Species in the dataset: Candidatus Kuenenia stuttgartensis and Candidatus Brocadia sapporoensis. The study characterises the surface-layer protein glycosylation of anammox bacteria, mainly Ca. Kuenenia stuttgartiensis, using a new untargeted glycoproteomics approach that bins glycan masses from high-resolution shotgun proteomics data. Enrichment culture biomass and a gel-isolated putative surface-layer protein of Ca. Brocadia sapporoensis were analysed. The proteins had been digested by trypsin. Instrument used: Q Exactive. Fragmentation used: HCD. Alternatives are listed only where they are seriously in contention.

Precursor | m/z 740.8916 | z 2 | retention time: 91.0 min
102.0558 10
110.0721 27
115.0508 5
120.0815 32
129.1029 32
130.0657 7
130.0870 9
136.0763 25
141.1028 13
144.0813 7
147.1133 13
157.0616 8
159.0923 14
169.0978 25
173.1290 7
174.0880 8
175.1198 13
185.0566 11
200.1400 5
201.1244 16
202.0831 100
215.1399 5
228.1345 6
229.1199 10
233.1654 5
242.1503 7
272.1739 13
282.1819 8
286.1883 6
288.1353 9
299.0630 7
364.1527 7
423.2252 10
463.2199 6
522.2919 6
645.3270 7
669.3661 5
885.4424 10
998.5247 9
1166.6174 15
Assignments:
y(1): 147.1133
y(3): 423.2252
y(4): 522.2919
y(5): 669.3661
y(7): 885.4424
y(8): 998.5247
y(10): 1166.6174
b(2): 202.0831
y(1)-H2O: 129.1029
y(1)-NH3: 130.0870
b(2)-NH3: 185.0566
a(2): 174.0880
internal PA-CO: 141.1028
internal PA: 169.0978
internal IS-CO: 173.1290
internal NI-CO: 200.1400
internal IS: 201.1244
internal NI: 228.1345
internal IPA: 282.1819
internal SEF: 364.1527
internal SEFV: 463.2199
internal PAISEF: 645.3270
imm. E: 102.0558
imm. F: 120.0815
Best candidate: SNIPAISEFVFEK
How sure: almost certain, 99%
Precursor mass error: +5.2 ppm; Residues whose order the peaks leave open: S1-N2, P4-A5, S7-E8, F11-E12